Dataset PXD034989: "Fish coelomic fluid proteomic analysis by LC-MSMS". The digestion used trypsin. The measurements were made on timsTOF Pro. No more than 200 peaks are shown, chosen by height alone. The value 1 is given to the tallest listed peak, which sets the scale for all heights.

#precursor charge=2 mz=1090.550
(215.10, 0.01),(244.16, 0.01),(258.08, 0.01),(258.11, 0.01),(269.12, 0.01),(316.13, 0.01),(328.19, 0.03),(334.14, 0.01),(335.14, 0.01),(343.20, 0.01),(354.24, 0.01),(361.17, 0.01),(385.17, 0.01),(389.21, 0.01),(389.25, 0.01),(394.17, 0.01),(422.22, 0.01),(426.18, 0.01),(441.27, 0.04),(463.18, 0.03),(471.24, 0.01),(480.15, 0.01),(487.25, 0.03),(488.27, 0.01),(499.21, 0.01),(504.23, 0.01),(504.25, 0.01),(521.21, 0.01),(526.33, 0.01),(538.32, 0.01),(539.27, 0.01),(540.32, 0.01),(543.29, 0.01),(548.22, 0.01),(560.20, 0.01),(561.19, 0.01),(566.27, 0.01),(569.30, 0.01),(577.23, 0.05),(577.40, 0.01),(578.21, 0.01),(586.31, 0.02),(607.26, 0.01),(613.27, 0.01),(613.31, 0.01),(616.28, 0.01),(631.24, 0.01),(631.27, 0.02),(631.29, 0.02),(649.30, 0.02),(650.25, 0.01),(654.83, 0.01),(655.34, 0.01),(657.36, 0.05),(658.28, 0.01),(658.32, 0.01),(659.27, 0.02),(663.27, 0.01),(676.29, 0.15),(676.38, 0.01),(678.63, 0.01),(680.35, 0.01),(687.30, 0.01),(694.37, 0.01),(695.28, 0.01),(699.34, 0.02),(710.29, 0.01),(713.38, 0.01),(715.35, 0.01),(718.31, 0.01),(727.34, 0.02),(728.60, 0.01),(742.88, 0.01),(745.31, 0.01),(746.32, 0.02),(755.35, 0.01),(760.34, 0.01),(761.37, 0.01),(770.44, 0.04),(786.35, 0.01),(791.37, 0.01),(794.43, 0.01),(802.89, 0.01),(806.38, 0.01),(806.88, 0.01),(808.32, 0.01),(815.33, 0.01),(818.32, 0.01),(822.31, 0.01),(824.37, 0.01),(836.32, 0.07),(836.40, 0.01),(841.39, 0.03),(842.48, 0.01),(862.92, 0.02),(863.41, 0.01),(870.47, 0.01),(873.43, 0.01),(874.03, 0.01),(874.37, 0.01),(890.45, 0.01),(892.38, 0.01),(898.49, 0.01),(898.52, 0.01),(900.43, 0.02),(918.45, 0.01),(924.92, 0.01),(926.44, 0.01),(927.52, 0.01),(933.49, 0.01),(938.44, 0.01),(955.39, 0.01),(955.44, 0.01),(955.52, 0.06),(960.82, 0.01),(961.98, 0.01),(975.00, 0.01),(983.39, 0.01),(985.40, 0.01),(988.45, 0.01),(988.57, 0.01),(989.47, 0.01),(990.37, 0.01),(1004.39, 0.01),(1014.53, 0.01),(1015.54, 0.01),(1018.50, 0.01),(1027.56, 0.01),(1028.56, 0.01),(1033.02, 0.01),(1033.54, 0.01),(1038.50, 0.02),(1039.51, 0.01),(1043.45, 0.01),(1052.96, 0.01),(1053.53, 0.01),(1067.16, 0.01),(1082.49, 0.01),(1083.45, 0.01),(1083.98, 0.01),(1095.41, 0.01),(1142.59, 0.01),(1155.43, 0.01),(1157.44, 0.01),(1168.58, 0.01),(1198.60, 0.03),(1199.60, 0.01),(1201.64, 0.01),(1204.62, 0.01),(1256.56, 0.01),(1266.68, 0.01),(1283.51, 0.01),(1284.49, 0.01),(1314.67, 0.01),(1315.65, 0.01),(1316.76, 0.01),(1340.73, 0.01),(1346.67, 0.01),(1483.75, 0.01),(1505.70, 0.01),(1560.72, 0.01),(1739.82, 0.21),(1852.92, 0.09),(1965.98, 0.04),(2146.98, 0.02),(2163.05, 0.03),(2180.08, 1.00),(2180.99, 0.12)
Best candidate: DVILPC[Carbamidomethyl]PAFNVINGGSHAGNK
Est. probability: 90%
PTMs: carbamidomethylation on C6
Molecular formula: C95H150N28O29S
Calculated monoisotopic mass: 2179.0844 Da
Explained intensity: 47%
Bonds covered: 10 of 20
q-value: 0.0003
Stretches of unproven order: C6-N10, V11-I12, S16-H17, A18-K21
Assignments: precursor 2180.08 | y17 1739.82 | y18 1852.92 | y19 1965.98 | b4 441.27 | b3 328.19 | y9 841.39 | y8 727.34 | y20++ 1033.02 | y6 613.31 | y18-NH3++ 918.45 | y4 389.21 | b5 538.32 | y9-NH3 824.37 | y11 1053.53